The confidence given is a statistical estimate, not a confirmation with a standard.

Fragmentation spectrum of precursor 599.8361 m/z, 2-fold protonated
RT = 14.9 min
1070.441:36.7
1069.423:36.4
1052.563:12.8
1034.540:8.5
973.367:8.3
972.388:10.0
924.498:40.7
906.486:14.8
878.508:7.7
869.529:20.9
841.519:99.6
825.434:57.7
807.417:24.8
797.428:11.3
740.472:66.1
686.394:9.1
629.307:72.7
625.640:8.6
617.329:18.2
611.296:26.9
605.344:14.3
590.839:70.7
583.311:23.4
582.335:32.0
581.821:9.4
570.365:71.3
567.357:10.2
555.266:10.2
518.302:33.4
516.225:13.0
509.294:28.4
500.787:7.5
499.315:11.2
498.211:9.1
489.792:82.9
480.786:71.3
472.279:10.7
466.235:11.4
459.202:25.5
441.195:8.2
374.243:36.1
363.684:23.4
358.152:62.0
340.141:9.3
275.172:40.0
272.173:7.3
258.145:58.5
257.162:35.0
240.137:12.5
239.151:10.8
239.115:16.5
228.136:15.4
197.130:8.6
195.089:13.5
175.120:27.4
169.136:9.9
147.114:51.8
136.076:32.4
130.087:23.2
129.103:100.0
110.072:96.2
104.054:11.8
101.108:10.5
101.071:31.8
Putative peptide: YGHTGLPVVQK (99%)
Mods: none; Calculated monoisotopic mass: 1197.6506 Da; Intensity explained: 80%; Bonds covered: 10 of 10; Protein: tRNA nucleotidyltransferase (CCA-adding enzyme) (SAMN02745219_01993, A0A1M6HEQ0); Protein positions: 337-347
What each peak is:
129.103,y1-H2O
841.519,y8
110.072,immonium H
489.792,y9++
629.307,b6
480.786,y9-H2O++
570.365,y5
590.839,parent-H2O++
740.472,y7
358.152,b3
258.145,y2-NH3
825.434,b8
147.114,y1
924.498,b9
275.172,y2
374.243,y3
257.162,y2-H2O
518.302,y10++
136.076,immonium Y
101.071,immonium Q
509.294,y10-H2O++
611.296,b6-H2O
459.202,b4
807.417,b8-H2O
363.684,b7++
130.087,y1-NH3
239.115,internal HT
228.136,internal VQ
906.486,b9-H2O
195.089,internal GH
516.225,b5
1052.563,b10
101.108,immonium K
169.136,internal PV-CO
340.141,b3-H2O
498.211,b5-H2O
197.130,internal PV
1034.540,b10-H2O
441.195,b4-H2O

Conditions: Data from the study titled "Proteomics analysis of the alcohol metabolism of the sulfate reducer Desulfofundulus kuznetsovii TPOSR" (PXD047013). Sample: Desulfofundulus sp. TPOSR. The study asks which enzymes a newly isolated thermophilic sulfate reducer uses to oxidise methanol, since its methyl transferase operon is incomplete. Cells were grown with sulfate and methanol, ethanol or lactate as electron donor, in medium with or without cobalt and vitamin B12, and whole-cell proteomes were compared by label-free quantification. Conditions of this sample: strain: TPOSR (DSM 110707); genome: GCF_011393055.1; material: cells; treatment: lactate (20 mM) as electron donor; time: mid-exponential phase. Proteins were proteolysed with trypsin. Measured on Orbitrap Exploris 480 (HCD).